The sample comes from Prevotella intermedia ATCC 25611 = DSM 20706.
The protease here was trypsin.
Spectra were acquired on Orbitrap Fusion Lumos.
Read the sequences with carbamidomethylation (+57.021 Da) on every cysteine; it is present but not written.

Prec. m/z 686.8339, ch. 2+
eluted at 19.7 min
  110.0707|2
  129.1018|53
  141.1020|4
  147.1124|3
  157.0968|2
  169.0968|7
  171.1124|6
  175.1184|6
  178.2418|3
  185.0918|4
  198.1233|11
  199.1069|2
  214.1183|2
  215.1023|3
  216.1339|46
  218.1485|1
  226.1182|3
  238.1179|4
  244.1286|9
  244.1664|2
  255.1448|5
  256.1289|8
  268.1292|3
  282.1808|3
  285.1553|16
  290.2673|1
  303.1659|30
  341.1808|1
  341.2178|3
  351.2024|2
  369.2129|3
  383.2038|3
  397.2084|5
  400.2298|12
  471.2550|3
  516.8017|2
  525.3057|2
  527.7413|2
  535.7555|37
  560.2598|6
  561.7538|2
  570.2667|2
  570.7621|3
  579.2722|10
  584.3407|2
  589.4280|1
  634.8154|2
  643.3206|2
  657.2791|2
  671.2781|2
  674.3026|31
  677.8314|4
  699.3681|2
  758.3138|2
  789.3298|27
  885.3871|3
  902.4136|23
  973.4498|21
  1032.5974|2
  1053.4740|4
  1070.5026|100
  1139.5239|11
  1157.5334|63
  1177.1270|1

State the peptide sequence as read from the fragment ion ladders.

The precursor ion (m/z 686.8339, charge 2+) has a neutral mass of 1371.653 Da.

y ladder, starting at 19.018 for water plus a proton, read from the C-terminus:
y1 175.1184: +156.1006 = R
y3 400.2298: +225.1114 = perhaps P + Q (order unknown)
y4 560.2598: +160.0300 = C(+57.02)
y5 674.3026: +114.0428 = N
y6 789.3298: +115.0272 = D
y7 902.4136: +113.0838 = L/I
y? 1157.5334: +255.1198 = an unread stretch
Difference between MH+ and the last y ion: 215.13 = perhaps K + S (order unknown)

From the N-terminus, the b series, with one proton (1.007) as its origin:
b2 216.1339: +215.1266 = perhaps K + S (order unknown)
b3 303.1659: +87.0320 = S
b5 471.2550: +168.0891 = perhaps A + P (order unknown)
b6 584.3407: +113.0857 = L/I
b7 699.3681: +115.0274 = D
b9 973.4498: +274.0817 = perhaps C(+57.02) + N (order unknown)
b10 1070.5026: +97.0528 = P
Beyond the last b ion, up to the whole peptide (MH+, less water): 284.15 = perhaps Q + R (order unknown)

b 1070.5026 plus y 175.1184 differs from the neutral mass plus two protons by 128.05 = Q

These steps get as far as [215.1266 Da]S[168.0891 Da]LDNCPQR, leaving the gaps open. Read L as L or I.

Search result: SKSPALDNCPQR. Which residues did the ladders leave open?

Gap 215.1266 -> SK (215.127)
Gap 168.0891 -> PA (168.090)
Its calculated mass is 1371.656 Da, and the precursor gives 1371.653.

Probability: 0.99
Ion assignments: int PA-CO 141.1020; int SP-CO 157.0968; int PA 169.0968; y1 175.1184; int SP 185.0918; b2-H2O 198.1233; b2-NH3 199.1069; b2 216.1339; int PQ 226.1182; int SPA-H2O 238.1179; int SPA 256.1289; int PAL 282.1808; b3-H2O 285.1553; b3 303.1659; b7-H2O^2 341.1808; int SPAL 369.2129; y3-NH3 383.2038; int PALD 397.2084; y3 400.2298; b5 471.2550; b10^2 535.7555; y4 560.2598; y10-H2O^2 570.2667; y10-NH3^2 570.7621; y10^2 579.2722; b6 584.3407; y11^2 643.3206; y5-NH3 657.2791; int PALDNC 671.2781; y5 674.3026; precursor-H2O^2 677.8314; b7 699.3681; y6 789.3298; y7-NH3 885.3871; y7 902.4136; b9 973.4498; b10-NH3 1053.4740; b10 1070.5026; y10-H2O 1139.5239; y10 1157.5334